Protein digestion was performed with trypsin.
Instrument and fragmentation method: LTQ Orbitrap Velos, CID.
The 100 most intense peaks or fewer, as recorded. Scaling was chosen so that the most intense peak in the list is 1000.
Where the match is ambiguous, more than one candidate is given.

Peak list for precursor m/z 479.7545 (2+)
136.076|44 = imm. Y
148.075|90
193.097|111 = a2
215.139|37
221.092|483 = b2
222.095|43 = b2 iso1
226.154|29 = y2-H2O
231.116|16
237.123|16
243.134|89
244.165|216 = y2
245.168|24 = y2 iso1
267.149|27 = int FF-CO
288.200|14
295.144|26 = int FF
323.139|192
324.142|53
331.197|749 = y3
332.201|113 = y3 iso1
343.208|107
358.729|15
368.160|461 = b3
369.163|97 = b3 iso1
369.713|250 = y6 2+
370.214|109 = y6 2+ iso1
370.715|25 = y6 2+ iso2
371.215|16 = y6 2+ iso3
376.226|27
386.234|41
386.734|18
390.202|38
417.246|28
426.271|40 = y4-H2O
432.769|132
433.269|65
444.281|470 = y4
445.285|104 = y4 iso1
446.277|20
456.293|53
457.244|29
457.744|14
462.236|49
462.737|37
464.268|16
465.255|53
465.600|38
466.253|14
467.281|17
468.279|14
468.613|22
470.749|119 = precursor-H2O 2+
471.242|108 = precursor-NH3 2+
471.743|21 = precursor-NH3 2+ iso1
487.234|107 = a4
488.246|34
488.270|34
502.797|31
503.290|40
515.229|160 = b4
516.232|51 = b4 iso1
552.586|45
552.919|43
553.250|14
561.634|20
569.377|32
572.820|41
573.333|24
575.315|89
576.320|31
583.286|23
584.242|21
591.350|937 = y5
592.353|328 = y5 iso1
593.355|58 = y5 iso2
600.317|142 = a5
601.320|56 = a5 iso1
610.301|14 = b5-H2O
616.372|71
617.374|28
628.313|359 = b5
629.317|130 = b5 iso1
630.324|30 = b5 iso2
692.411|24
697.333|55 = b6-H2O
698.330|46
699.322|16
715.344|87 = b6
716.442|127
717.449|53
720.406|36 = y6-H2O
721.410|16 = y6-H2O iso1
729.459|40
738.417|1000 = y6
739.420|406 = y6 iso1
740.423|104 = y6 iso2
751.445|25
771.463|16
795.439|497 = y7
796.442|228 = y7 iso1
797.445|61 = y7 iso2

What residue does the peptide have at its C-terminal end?
That is lysine (K).

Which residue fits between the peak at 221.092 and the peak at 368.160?
gap=147.068; residue=phenylalanine (F); residue mass=147.068

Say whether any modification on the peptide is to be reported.
No reportable modification.

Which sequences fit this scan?
YGFFLSPK
How sure: 0.99
Alternatives: none

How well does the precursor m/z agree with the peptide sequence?
m/z calculated: 479.7553. Resulting error: -1.6 ppm.

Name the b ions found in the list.
b2, b3, b4, b5 and b6.

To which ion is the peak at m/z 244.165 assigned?
m/z 244.165 is due to y2, that is, the last 2 residues (PK), charge 1+.

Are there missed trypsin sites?
None were missed.